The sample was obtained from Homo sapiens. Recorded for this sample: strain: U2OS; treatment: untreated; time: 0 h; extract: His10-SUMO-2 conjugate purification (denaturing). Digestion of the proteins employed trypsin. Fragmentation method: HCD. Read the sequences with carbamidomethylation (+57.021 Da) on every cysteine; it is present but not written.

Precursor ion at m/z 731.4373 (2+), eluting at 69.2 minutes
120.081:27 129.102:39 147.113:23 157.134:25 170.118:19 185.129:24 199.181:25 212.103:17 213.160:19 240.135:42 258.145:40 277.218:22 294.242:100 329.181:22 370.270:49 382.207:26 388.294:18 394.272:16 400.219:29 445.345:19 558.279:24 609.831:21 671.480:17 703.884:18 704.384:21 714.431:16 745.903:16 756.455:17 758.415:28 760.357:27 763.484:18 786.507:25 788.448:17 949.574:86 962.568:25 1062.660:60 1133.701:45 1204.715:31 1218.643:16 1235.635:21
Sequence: GSLAALYDLAVLKK
Match probability: 0.99
Runners-up: -
Elemental formula: C68H116N16O19
Calculated mass: 1460.8603 Da
Precursor mass error: -0.1 ppm
Share of listed intensity explained: 50%
Bonds covered: 8 of 13
Observed mass: 1460.860 Da
Residues whose order the peaks leave open: G1-L3, L9-V11, L12-K13
Peak labels: y1-H2O (129.102), y1 (147.113), internal LA-CO (157.134), internal LA (185.129), internal VL (213.160), b3-H2O (240.135), b3 (258.145), b4 (329.181), b5-H2O (382.207), y3 (388.294), b5 (400.219), y6 (671.480), y7 (786.507), y8 (949.574), y9 (1062.660), y10 (1133.701), y11 (1204.715)